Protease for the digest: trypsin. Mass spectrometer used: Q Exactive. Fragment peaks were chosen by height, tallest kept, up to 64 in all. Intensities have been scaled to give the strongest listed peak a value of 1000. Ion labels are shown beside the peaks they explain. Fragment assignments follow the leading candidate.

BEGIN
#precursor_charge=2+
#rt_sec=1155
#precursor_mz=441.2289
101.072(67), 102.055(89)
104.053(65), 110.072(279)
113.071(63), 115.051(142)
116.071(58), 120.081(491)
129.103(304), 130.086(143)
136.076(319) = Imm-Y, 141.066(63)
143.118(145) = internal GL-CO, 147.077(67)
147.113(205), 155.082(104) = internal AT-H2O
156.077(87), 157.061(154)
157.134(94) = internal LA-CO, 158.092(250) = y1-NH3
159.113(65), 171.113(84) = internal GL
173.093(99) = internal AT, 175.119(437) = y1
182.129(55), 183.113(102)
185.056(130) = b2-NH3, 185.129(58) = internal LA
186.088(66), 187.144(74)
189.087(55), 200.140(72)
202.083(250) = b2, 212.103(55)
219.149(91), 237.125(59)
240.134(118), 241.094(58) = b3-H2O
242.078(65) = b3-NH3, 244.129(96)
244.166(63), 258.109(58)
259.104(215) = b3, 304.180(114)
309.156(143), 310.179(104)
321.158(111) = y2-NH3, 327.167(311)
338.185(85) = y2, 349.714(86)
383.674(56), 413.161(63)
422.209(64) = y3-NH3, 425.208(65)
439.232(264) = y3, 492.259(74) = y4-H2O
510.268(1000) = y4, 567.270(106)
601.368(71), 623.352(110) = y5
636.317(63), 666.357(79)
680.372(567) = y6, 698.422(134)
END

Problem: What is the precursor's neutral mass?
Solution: Result 880.443 Da; calc: (m/z − 1.00728) × 2.

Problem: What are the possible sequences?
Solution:
1. SNGLATYR	very high, 99%

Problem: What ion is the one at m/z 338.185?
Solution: That's y2 at m/z 338.185, in other words the last 2 residues (YR), charge 1+.

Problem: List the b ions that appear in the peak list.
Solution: b2 and b3.

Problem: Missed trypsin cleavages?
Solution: None present.